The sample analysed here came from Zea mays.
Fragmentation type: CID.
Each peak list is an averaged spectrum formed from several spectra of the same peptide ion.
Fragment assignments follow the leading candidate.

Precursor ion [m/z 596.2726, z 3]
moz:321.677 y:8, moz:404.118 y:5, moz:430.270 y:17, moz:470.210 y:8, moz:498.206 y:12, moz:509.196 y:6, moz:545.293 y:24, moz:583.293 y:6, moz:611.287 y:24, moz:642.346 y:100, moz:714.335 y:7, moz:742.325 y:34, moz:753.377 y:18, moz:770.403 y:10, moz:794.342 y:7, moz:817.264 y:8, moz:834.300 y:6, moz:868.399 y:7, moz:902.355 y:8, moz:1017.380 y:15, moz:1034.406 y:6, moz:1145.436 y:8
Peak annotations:
y6²⁺: 321.68
internal C[Carbamidomethyl]DQ: 404.12
y4: 430.27
a4: 470.21
b4: 498.21
b8²⁺: 509.20
y5: 545.29
a5: 583.29
b5: 611.29
y6: 642.35
a6: 714.34
b6: 742.33
y7-NH3: 753.38
y7: 770.40
y8-NH3: 868.40
b7: 902.36
b8: 1017.38
b9: 1145.44
Shortlist:
1) SLC[Carbamidomethyl]HLMC[Carbamidomethyl]DQPDAALR 99%
Theoretical neutral mass: 1785.7960 Da; Share of listed intensity explained: 92%; Bonds covered: 8 of 14